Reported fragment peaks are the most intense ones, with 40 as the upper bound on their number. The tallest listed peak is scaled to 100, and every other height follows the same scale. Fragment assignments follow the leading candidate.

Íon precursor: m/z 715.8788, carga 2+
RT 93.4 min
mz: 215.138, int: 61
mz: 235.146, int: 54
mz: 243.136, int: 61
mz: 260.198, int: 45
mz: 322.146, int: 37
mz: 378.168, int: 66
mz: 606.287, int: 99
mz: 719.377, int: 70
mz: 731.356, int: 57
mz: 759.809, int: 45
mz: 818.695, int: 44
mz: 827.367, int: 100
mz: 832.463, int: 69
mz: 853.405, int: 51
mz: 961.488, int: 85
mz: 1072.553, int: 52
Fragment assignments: y6 (606.287), y7 +L (719.377), y8 +L (832.463), y9 +E (961.488), b2 +IE (243.136), y10-NH3 (1072.553), a2 (215.138)
Likeliest peptide: IEVQELLGETGSR [90%]
Mods: none
Elemental formula: C60H103N17O23
Intensity explained: 50%
Bond coverage: 5 of 12
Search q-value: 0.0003
Protein's organism: Mus musculus
Observed mass: 1429.743 Da
Order not fixed by the main ion series: I1-E2, V3-Q4, G8-R13

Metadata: Species: Mus musculus. Proteins were proteolysed with trypsin. Tandem mass spectra were obtained on Orbitrap Exploris 480 by means of HCD fragmentation.